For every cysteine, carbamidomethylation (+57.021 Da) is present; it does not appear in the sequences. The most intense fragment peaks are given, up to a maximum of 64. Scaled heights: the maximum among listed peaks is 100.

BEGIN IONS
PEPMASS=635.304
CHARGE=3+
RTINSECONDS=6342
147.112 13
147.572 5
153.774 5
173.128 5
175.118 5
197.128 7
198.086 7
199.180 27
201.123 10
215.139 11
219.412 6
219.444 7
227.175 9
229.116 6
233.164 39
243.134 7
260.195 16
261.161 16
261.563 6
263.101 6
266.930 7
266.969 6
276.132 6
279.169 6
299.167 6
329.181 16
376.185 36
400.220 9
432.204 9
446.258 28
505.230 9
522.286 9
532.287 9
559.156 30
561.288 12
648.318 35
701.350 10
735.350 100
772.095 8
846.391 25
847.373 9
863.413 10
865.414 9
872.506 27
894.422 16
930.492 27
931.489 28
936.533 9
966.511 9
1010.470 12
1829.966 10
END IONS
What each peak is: {"147.112": "y1", "201.123": "int(LD-CO)", "215.139": "int(LE-CO)", "229.116": "int(LD)", "233.164": "a2", "243.134": "int(LE)", "260.195": "y2", "261.161": "b2", "263.101": "int(DF)", "276.132": "int(FQ)", "376.185": "b3", "432.204": "y8^2", "446.258": "y4", "505.230": "int(DFLE)", "561.288": "y5", "648.318": "y6", "735.350": "y7", "846.391": "y8-NH3", "863.413": "y8", "894.422": "b7", "1010.470": "y9"}
Peptide candidates:
#1 FLDFLEEFQSSDGEIK | 99%
Modifications: none; Theoretical neutral mass: 1902.8887 Da; Explained intensity: 56%; Bond coverage: 10 of 15; Neutral mass: 1902.890 Da

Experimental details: Sample from Homo sapiens. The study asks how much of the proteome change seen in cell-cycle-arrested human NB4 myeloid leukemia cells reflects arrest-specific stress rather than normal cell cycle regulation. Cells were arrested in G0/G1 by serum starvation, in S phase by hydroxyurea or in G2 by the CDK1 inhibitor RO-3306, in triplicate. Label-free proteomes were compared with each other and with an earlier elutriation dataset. The sample: strain: NB4; material: cells; medium: RPMI-1640; method: label-free nanoLC-MS/MS, Q Exactive, Top10 HCD. These are HCD spectra.